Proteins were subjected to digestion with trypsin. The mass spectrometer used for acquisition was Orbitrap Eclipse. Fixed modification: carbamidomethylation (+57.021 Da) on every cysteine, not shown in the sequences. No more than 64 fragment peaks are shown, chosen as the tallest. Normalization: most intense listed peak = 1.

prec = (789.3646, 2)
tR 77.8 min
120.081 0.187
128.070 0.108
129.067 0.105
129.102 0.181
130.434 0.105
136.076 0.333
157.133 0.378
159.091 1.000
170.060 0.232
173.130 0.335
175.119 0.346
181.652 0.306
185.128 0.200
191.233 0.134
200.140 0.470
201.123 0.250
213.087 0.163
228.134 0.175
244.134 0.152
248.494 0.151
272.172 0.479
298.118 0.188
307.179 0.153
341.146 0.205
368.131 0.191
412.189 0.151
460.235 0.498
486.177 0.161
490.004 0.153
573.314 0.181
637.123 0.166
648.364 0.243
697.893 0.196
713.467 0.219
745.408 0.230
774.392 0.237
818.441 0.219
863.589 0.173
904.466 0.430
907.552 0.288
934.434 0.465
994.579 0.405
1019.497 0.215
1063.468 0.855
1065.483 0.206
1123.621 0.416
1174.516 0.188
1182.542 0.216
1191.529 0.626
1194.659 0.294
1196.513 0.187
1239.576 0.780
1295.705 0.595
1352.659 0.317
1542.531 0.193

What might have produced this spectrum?
SLWQECSQVGMPR
ID confidence: very high

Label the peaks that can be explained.
imm W 159.091, y9 1063.468, y10 1191.529, y4 460.235, y2 272.172, y8 934.434, y1 175.119, a2 173.130, b2 201.123, y7 774.392
Likely co-fragmented peptide: ALVTAESGHALLLGAR (2+, m/z 789.95): b2 185.128, y7 713.467, y9 907.552, y10 994.579, y11 1123.621, y12 1194.659, y13 1295.705